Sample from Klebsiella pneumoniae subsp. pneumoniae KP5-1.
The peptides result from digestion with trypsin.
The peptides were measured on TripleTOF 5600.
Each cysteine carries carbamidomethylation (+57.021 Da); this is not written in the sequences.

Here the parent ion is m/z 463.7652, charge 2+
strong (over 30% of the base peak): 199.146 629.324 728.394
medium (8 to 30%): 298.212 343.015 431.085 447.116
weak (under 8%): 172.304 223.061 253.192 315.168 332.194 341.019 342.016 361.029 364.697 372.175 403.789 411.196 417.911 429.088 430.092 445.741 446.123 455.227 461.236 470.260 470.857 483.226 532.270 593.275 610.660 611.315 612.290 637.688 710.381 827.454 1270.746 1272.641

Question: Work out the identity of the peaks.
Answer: 332.194 (y3 +GQK) | 461.236 (y4 +E) | 532.270 (y5 +A) | 629.324 (y6 +P) | 315.168 (y6^2+) | 728.394 (y7 +V) | 364.697 (y7^2+) | 827.454 (y8 +V) | 199.146 (b2 +VV) | 298.212 (b3 +V) | 611.315 (y6-H2O) | 612.290 (y6-NH3) | 710.381 (y7-H2O) | 483.226 (internal PAEGQ)

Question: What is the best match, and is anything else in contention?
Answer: VVVPAEGQK - very high

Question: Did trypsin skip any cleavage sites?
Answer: None.

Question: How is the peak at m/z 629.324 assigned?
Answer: Peak at m/z 629.324, assigned y6: the last 6 residues (PAEGQK), charge 1+.

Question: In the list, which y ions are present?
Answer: y3, y4, y5, y6, y7 and y8.